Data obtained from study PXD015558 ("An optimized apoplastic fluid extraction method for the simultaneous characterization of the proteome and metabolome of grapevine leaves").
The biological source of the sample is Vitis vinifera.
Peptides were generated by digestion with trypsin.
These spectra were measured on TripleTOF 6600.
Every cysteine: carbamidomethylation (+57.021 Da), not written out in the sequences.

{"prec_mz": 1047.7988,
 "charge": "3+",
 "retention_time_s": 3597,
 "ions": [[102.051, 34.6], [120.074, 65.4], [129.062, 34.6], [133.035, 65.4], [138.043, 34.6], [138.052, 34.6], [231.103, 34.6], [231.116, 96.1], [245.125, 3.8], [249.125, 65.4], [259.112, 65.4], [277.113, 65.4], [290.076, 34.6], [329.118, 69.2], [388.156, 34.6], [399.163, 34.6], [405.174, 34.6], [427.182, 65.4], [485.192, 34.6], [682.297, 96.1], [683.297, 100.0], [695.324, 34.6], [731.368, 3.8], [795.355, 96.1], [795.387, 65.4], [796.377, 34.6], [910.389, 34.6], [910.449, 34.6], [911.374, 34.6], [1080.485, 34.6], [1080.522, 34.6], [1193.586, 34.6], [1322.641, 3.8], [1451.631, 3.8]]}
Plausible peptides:
1. EFECPDDVYVLDHAEEIGIDLPYSCR [very likely]
Mods: only the fixed ones | Precursor error: +0.1 ppm | Bond coverage: 8 of 25
Peak annotations: 102.051 a1, 249.125 a2, 259.112 b2-H2O, 277.113 b2, 388.156 b3-H2O, 427.182 int. PDDV, 682.297 y5, 795.387 y6, 796.377 y6 iso1, 910.389 y7, 1080.522 y9, 1193.586 y10, 1322.641 y11, 1451.631 y12